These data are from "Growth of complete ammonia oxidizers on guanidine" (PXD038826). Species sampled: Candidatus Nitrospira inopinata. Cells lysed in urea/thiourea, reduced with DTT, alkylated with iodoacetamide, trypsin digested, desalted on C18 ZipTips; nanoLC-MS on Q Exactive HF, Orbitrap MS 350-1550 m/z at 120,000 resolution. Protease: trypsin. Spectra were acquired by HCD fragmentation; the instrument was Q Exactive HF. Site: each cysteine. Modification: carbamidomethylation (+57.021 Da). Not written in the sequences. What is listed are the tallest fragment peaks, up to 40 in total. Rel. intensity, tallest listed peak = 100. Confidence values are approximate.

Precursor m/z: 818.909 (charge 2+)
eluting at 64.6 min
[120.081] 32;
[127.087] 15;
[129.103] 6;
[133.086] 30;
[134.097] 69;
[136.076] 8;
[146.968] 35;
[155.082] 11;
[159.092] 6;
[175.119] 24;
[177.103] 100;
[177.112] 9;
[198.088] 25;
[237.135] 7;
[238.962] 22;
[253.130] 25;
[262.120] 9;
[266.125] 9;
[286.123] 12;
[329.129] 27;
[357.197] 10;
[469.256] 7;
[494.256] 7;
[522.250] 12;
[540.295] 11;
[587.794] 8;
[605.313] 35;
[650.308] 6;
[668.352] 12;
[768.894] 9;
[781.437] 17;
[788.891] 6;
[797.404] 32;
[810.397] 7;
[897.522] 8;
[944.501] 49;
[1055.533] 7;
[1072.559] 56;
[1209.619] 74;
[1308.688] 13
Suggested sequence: (carb)-GPMVHQYLQAFFR - 85%
PTMs: carbamylation on the N-terminus
Monoisotopic mass: 1635.7980 Da
Explained intensity: 50%
From protein: Iron-sulfur cluster carrier protein (mrp, A0A0S4KV61)
Measured neutral mass: 1635.803 Da
Residues the ladder does not order: none
What each peak is:
[120.081] 32 imm F;
[127.087] 15 none;
[129.103] 6 none;
[133.086] 30 none;
[134.097] 69 none;
[136.076] 8 imm Y;
[146.968] 35 none;
[155.082] 11 none;
[159.092] 6 none;
[175.119] 24 y1;
[177.103] 100 none;
[177.112] 9 none;
[198.088] 25 b2;
[237.135] 7 internal VH;
[238.962] 22 none;
[253.130] 25 none;
[262.120] 9 none;
[266.125] 9 internal HQ;
[286.123] 12 none;
[329.129] 27 b3;
[357.197] 10 none;
[469.256] 7 y3;
[494.256] 7 none;
[522.250] 12 none;
[540.295] 11 y4;
[587.794] 8 none;
[605.313] 35 y9(2+);
[650.308] 6 none;
[668.352] 12 y5;
[768.894] 9 y12(2+);
[781.437] 17 y6;
[788.891] 6 none;
[797.404] 32 none;
[810.397] 7 prec-NH3(2+);
[897.522] 8 none;
[944.501] 49 y7;
[1055.533] 7 y8-NH3;
[1072.559] 56 y8;
[1209.619] 74 y9;
[1308.688] 13 y10